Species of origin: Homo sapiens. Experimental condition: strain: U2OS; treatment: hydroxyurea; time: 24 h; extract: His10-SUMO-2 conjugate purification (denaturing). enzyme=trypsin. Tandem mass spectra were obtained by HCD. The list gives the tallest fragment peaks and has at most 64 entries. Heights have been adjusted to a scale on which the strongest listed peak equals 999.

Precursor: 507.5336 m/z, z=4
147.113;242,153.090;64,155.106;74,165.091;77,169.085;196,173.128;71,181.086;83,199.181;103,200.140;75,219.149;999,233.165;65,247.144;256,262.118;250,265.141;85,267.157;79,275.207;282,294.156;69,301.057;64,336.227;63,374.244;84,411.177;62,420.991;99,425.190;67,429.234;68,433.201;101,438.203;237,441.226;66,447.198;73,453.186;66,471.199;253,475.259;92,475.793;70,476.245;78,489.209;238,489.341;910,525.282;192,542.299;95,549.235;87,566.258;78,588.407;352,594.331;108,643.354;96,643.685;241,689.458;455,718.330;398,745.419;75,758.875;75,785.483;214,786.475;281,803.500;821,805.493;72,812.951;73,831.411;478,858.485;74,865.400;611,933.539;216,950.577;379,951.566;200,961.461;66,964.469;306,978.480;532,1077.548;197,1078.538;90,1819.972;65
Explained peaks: 147.113 y1 +K, 275.207 y2 +K, 489.341 y4 +TL, 588.407 y5 +V, 689.458 y6 +T, 803.500 y7 +N, 950.577 y8 +F, 475.793 y8++, 812.951 y13++, 542.299 y13+++, 594.331 y15+++ +GV, 643.354 y16+++ +F, 247.144 b2 +VF, 964.469 b8, 1077.548 b9 +I, 336.227 y6-H2O++, 785.483 y7-H2O, 786.475 y7-NH3, 933.539 y8-NH3, 219.149 a2, 262.118 FN internal, 294.156 GVH internal, 441.226 FGVH internal
Peptide call: VFGVHYFNIFNTVTLKK
Assignment confidence: almost certain
Mods: none | Formula: C99H147N23O23 | Error: +0.6 ppm | Intensity explained: 54% | Protein: RecQ-like DNA helicase BLM (BLM, P54132) | Residues: 1232-1248 | Observed mass: 2026.105 Da